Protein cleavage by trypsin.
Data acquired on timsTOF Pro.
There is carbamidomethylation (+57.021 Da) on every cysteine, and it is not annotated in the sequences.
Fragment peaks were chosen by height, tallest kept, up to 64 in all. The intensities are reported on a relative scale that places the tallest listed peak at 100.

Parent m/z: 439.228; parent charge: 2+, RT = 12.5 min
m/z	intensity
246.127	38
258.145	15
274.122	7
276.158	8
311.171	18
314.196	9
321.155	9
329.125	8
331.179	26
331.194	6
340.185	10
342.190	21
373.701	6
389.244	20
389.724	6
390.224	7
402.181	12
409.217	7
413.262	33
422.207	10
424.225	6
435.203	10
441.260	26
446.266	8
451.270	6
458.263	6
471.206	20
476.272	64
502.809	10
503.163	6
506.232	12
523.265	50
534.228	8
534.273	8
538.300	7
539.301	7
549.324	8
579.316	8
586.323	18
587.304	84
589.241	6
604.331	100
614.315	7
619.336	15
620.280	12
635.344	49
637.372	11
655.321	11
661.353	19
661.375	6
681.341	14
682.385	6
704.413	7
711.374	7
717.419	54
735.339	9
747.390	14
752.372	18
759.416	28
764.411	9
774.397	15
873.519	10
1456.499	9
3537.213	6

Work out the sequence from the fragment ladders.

Given a precursor m/z of 439.228 and a charge of 2+, the neutral mass equals 876.441 Da.

y series, C-terminal end first, starting from the mass of water plus a proton (19.018):
y2 276.158: +257.140 = possibly E + K, or R + T (order not shown)
y3 389.244: +113.086 = L/I
y4 476.272: +87.028 = S
y5 604.331: +128.059 = Q
y6 717.419: +113.088 = L/I
Subtracting the last y ion from MH+: 160.03 = C(+57.02)

b series, read from the N-terminus, starting from a proton (1.007):
b2 274.122: +273.115 = possibly C(+57.02) + L/I, or S + W (order not shown)
b3 402.181: +128.059 = Q

Sequence with mass gaps: CLQSL<gap 257.140>. Each L may be isoleucine.

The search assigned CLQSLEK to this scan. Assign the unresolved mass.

257.140 = EK (calculated 257.138)
Whole peptide: calculated 876.438 Da, measured 876.441.

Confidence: good
Fragment matches:
276.158 → y2
389.244 → y3
476.272 → y4
604.331 → y5
717.419 → y6
274.122 → b2
402.181 → b3
258.145 → y2-H2O
458.263 → y4-H2O
586.323 → y5-H2O
587.304 → y5-NH3
471.206 → b4-H2O
246.127 → a2